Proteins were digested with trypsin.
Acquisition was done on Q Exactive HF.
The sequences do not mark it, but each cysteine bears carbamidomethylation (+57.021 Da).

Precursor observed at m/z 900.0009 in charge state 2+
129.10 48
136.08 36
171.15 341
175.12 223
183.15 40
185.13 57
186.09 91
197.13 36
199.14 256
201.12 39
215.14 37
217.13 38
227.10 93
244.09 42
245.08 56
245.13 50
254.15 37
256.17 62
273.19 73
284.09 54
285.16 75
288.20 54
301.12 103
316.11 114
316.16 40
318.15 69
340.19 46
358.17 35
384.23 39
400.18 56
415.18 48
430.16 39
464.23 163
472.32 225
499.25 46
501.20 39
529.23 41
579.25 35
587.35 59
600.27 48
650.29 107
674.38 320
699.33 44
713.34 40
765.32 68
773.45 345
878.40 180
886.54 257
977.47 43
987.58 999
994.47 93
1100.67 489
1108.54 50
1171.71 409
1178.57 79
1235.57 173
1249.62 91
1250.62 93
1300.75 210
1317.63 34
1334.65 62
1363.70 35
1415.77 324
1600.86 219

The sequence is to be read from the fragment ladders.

The precursor has m/z 900.0009 and charge 2+, which gives a neutral mass of 1797.987 Da.

y series, reading in from the C-terminus, initial value water plus a proton (19.018):
y1 175.12: +156.10 = R
y2 288.20: +113.08 = L/I
y4 472.32: +184.12 = a gap, perhaps A + L/I
y5 587.35: +115.03 = D
y6 674.38: +87.03 = S
y7 773.45: +99.07 = V
y8 886.54: +113.09 = L/I
y9 987.58: +101.04 = T
y10 1100.67: +113.09 = L/I
y11 1171.71: +71.04 = A
y12 1300.75: +129.04 = E
y13 1415.77: +115.02 = D
y15 1600.86: +185.09 = a gap, perhaps A + N, or G + Q
The whole peptide (MH+) lies 198.13 above the last y ion, matching perhaps V + V

The b ions, taken from the N-terminus, build up from a proton (1.007):
b2 199.14: +198.13 = perhaps V + V
b3 256.17: +57.03 = G
b4 384.23: +128.06 = Q
b5 499.25: +115.02 = D
b7 699.33: +200.08 = a gap, perhaps A + E

Putting the steps together: [gap 198.13]GQDEALTLVSD[gap 184.12]LR. This is not a full sequence. Any L could be I.

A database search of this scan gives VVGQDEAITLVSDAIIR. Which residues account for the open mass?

Gap 198.13 -> VV (198.137)
Gap 184.12 -> AI (184.121)
Peptide mass: 1797.984 Da (calculated).

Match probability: 0.99
Fragment annotation: 175.12 = y1 | 288.20 = y2 | 472.32 = y4 | 587.35 = y5 | 674.38 = y6 | 773.45 = y7 | 886.54 = y8 | 987.58 = y9 | 1100.67 = y10 | 1171.71 = y11 | 1300.75 = y12 | 1415.77 = y13 | 1600.86 = y15 | 199.14 = b2 | 256.17 = b3 | 384.23 = b4 | 499.25 = b5 | 699.33 = b7 | 171.15 = a2 | 185.13 = int AI | 186.09 = int GQ | 197.13 = int IT-H2O | 215.14 = int IT | 244.09 = int QD | 245.08 = int DE | 285.16 = int VGQ | 301.12 = int GQD | 316.11 = int DEA | 400.18 = int VGQD | 430.16 = int GQDE